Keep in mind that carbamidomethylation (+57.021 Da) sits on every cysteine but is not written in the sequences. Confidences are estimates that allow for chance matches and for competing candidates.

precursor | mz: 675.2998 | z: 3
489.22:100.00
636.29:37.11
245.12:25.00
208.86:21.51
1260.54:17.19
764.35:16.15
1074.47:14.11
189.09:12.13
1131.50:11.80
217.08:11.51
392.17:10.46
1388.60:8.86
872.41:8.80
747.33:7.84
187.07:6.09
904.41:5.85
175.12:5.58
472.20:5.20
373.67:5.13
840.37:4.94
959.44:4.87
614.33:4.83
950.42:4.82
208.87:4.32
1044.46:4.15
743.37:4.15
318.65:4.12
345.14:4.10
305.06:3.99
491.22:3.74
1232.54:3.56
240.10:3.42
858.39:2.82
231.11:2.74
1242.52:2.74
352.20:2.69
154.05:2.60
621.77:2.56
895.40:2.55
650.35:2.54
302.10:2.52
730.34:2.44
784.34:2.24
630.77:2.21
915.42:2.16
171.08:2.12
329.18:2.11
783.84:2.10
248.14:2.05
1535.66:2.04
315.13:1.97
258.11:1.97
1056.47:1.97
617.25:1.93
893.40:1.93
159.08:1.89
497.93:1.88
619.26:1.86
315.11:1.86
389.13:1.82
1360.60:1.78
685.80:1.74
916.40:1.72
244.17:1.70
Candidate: SEQLREESDGEQFPGCR, probability 0.99
Assigned peaks: int GE-CO 159.08; y1 175.12; int GE 187.07; a2 189.09; b2 217.08; int EQ-H2O 240.10; y4^2 245.12; int EQ 258.11; int DGE 302.10; int PGC 315.11; int GEQ 315.13; y5^2 318.65; b3 345.14; int ESDG 389.13; y3 392.17; y4-NH3 472.20; y4 489.22; b5 614.33; y5-NH3 619.26; b11-H2O^2 621.77; b11^2 630.77; y5 636.29; b12-H2O^2 685.80; b6 743.37; y6-NH3 747.33; y6 764.35; y13^2 783.84; y13^2+i 784.34; y14^2 840.37; b7 872.41; y7 893.40; y15-H2O^2 895.40; y15^2 904.41; y8 950.42; b8 959.44; b9-H2O 1056.47; b9 1074.47; b10 1131.50; a11 1232.54; b11-H2O 1242.52; b11 1260.54; a12 1360.60; b12 1388.60; b13 1535.66

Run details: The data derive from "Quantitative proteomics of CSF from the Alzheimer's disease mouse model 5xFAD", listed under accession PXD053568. The sample derives from Mus musculus. The sample: material: cerebrospinal fluid. Proteolysis: trypsin. The fragmentation method was HCD, and the measurements were made on Q Exactive HF.